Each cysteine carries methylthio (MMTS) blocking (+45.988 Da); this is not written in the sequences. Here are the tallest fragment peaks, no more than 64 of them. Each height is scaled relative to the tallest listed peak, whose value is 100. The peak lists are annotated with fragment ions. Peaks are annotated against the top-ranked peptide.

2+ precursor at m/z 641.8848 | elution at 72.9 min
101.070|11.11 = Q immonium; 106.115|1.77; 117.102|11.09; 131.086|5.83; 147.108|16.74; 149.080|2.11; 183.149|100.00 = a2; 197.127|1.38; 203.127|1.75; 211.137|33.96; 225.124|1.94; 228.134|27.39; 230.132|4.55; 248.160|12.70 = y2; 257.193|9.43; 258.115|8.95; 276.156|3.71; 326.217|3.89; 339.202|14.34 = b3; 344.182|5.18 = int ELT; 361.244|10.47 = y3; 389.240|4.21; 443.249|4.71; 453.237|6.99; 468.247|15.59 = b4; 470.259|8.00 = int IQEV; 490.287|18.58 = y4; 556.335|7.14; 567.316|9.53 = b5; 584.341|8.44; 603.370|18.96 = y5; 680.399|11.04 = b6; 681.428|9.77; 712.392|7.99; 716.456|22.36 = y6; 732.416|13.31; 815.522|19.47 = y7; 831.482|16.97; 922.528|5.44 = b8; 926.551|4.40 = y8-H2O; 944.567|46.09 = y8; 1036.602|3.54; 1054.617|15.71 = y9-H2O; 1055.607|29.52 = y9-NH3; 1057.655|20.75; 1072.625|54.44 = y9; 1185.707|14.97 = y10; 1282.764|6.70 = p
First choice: PIQEVLIELTK (confidence 0.99)
Mods: none; Precursor mass error: +0.5 ppm; Share of listed intensity explained: 66%; Cleavages seen: 9 of 10; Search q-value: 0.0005; Residues the ladder does not order: T10-K11

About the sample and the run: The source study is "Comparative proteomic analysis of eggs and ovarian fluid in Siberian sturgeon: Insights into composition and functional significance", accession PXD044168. This sample is of Acipenser baerii origin. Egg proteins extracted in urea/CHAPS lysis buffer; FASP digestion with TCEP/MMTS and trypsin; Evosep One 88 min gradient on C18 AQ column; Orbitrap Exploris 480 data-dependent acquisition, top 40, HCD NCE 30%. For digestion, trypsin was used. Measured on Orbitrap Exploris 480.